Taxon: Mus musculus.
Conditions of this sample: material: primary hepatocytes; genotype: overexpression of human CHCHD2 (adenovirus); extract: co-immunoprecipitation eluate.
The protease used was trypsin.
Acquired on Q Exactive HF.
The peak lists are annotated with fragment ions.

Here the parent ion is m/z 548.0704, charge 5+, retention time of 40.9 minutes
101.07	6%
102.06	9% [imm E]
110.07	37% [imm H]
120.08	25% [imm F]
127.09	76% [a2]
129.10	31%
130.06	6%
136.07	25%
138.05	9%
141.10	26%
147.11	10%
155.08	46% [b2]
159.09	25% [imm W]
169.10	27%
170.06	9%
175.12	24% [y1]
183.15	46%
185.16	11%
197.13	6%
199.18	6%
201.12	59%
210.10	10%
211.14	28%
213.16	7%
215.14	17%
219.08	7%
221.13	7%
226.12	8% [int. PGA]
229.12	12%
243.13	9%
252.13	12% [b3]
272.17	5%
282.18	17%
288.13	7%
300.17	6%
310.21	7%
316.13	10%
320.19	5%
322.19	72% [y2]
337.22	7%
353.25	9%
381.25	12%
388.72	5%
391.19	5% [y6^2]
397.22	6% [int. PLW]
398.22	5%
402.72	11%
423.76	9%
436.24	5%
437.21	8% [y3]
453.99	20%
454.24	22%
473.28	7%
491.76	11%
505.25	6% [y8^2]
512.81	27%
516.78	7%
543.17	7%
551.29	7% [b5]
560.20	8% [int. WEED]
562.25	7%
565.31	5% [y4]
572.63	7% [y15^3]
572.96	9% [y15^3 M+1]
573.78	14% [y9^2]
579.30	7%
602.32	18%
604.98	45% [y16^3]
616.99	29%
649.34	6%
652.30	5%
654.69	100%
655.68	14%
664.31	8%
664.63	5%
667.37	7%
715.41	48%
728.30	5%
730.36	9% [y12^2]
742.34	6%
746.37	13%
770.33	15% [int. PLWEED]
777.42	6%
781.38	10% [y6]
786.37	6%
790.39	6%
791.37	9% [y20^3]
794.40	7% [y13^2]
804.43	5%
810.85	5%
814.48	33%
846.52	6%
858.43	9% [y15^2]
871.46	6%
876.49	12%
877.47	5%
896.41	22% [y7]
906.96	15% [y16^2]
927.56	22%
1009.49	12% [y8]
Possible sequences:
1) GPPLWEEDPGAKDVVHIDSEKDFR (prob. 0.99)
Matched intensity: 36% | Backbone bonds with an ion: 16 of 23 | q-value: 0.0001 | Protein match: Protein disulfide-isomerase A5 (Pdia5, Q921X9) | Position in protein: 138-161 | Stretches of unproven order: G1-P2, E6-D8, G10-A11, D13-V15, S19-E20
Another precursor seems to contribute: APLVLEQGLR [z=2] - 169.10: b2; 282.18: b3; 381.25: b4; 473.28: y4; 602.32: y5; 715.41: y6; 814.48: y7; 927.56: y8